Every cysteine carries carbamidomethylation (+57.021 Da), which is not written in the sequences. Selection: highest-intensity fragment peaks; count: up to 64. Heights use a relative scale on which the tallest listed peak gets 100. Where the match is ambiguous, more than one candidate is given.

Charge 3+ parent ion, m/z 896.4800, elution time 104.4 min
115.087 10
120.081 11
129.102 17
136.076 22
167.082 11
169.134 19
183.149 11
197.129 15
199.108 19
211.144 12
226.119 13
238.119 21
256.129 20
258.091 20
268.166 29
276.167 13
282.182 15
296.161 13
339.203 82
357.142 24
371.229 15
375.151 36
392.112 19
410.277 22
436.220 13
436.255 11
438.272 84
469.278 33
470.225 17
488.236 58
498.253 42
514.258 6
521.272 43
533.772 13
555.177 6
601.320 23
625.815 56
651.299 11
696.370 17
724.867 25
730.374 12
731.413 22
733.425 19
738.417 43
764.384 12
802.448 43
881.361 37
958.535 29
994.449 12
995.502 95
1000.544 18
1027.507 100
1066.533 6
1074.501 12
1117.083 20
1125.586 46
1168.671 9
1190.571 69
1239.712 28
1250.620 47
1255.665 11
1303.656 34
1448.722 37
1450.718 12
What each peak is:
y5 469.278
y8 738.417
y10 995.502
y10 2+ 498.253
y11 1066.533
y11 2+ 533.772
y13 1250.620
y13 2+ 625.815
y15 1448.722
y15 2+ 724.867
y23 2+ 1125.586
b2 197.129
b3 268.166
b4 339.203
b5 438.272
b8 733.425
b10 958.535
b12 1168.671
b13 1239.712
y1-H2O 129.102
a2 169.134
a5 410.277
int PL-CO 183.149
int PT 199.108
int PL 211.144
int PQ 226.119
int PSA-H2O 238.119
int PSA 256.129
int PC 258.091
int PLA 282.182
int PPT 296.161
int PQPL 436.255
int PPTPQ 521.272
Assignment: PVAAVPPTPQPLAPTPSAPCPATPAGPK
How sure: 0.90
Monoisotopic mass: 2686.4153 Da
Bond coverage: 13 of 27
Protein's organism: Homo sapiens
Precursor neutral mass: 2686.418 Da
Probably mixed in: SDTAIIYPEAPEELSR, 2+, precursor 895.94. Ions: b4 375.151, b5 488.236, b6 601.320, y6 730.374, b7 764.384, y9 1027.507, y10 1190.571, y11 1303.656

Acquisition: The sample material stems from Homo sapiens. Recorded for this sample: strain: K562; material: nuclear fraction; extract: total protein; method: nanoLC-MS/MS Q Exactive Plus, data-dependent. Method used for fragmentation: HCD.